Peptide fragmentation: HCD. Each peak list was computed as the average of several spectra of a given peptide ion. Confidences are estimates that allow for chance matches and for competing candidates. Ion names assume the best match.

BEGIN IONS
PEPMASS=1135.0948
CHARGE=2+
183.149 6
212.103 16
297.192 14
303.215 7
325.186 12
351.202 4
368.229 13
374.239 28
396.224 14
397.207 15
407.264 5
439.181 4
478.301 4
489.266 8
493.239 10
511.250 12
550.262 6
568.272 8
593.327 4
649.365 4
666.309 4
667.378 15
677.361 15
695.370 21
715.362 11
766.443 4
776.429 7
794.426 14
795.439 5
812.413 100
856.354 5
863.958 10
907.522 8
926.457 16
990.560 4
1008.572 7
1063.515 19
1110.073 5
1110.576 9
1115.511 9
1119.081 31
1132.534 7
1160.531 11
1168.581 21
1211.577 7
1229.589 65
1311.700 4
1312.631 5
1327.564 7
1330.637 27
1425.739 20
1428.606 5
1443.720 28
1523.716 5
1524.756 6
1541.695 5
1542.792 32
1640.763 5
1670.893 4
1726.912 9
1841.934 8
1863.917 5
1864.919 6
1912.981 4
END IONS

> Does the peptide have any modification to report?
Yes. The peptide carries the following: methylation on I8 and methylation on T11.

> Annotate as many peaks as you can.
y4 = 374.24 | y5 = 489.27 | y7 = 715.36 | y8 = 812.41 | y9 = 926.46 | y10 = 1063.52 | b3 = 212.10 | b4 = 325.19 | b5 = 396.22 | b6 = 511.25 | b7 = 568.27 | b8 = 695.37 | b10 = 907.52 | y11-H2O = 1132.53 | y12-H2O = 1229.59 | b6-H2O = 493.24 | b7-H2O = 550.26 | b8-H2O = 677.36 | b9-H2O = 776.43 | a4 = 297.19 | a5 = 368.23 | a8 = 667.38 | internal-PLAD = 397.21 | internal-PPED = 439.18

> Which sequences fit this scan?
GGPLADGI(me)VIT(me)PSHNPPEDGGIK, 0.99

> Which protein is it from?
Phosphoglucomutase (pgm, P36938), residues 134 to 156.